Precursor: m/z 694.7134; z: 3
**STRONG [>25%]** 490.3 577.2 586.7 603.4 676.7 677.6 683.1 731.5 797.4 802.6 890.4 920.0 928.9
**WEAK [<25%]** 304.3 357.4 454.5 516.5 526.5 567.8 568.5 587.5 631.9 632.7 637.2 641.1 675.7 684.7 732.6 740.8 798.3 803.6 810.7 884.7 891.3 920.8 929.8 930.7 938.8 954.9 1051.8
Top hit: IIGAVDQIQLTQAQLE(+57.02)ER
Assignment confidence: 75%
Not ruled out: IIGAVDQIQLTQAQLEE(+57.02)R, probability 10%
Organism: Homo sapiens
Peak identities, assuming the first:
m/z 304.3: y2
m/z 454.5: b5
m/z 490.3: y3
m/z 516.5: y8 2+
m/z 526.5: b10 2+
m/z 577.2: b11 2+
m/z 603.4: y4
m/z 637.2: y10 2+
m/z 641.1: b12 2+
m/z 676.7: b13 2+
m/z 684.7: y11-H2O 2+
m/z 731.5: y5
m/z 732.6: y5 13C
m/z 740.8: b14 2+
m/z 797.4: b15 2+
m/z 802.6: y6
m/z 803.6: y6 13C
m/z 810.7: b8
m/z 890.4: b16 2+
m/z 928.9: y16 2+
m/z 930.7: y7
m/z 938.8: b9
m/z 954.9: b17 2+
m/z 1051.8: b10

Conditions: Source organism: Homo sapiens. The sample: material: carotid atherosclerotic plaque tissue; clinical group: carotid atherosclerosis; method: SDS-PAGE in-gel tryptic digest, label-free LC-MS/MS; fraction: gel band 10. Digestion protease: trypsin. Peptides were fragmented with CID. Fragment m/z values are accurate only to about 0.5.